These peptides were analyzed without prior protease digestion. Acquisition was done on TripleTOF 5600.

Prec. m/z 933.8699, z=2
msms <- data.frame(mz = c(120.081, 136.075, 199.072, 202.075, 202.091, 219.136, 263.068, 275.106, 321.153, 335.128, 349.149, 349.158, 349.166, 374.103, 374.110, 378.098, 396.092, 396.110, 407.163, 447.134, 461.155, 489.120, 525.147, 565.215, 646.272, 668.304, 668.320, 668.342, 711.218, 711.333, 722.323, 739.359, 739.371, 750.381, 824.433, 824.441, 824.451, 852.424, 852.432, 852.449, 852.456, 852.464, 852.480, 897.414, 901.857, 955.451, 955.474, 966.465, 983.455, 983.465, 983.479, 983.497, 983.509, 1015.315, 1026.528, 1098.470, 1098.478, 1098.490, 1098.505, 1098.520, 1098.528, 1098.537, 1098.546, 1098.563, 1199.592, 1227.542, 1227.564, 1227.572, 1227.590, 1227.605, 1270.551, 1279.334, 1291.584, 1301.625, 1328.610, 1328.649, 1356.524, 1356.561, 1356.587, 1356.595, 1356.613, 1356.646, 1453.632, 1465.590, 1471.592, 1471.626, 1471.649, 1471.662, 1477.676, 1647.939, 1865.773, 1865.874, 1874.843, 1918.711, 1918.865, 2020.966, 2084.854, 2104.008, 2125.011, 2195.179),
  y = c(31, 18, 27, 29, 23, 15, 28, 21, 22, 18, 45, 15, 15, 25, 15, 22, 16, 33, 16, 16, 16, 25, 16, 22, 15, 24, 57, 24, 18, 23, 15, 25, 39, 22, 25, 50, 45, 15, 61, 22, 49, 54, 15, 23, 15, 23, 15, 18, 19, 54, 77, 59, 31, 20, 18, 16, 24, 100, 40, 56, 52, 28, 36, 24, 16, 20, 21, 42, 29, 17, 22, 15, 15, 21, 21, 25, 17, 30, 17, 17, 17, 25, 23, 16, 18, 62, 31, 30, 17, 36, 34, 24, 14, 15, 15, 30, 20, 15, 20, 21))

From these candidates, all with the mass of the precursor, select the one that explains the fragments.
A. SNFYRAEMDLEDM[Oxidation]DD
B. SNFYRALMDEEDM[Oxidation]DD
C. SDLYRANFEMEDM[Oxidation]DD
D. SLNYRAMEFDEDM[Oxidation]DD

B, sequence SNFYRALMDEEDM[Oxidation]DD. b and y ions that find a matching peak: 8 for A, 12 for B, 4 for C and 4 for D.

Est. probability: 99%
Ions assigned:
b8 983.479
b12 1471.626
b7 852.432
b5 668.320
a7 824.441
b3 349.149
b9 1098.505
y3 396.110
immonium F 120.081
b2 202.075
b6 739.359
b12-H2O 1453.632
y3-H2O 378.098
a3 321.153
a11 1328.610
b10 1227.542
y8 1015.315
immonium Y 136.075
b8-NH3 966.465
b11 1356.587
y4-CH4SO 447.134
b6-NH3 722.323
a8 955.474
p-CH4SO²⁺ 901.857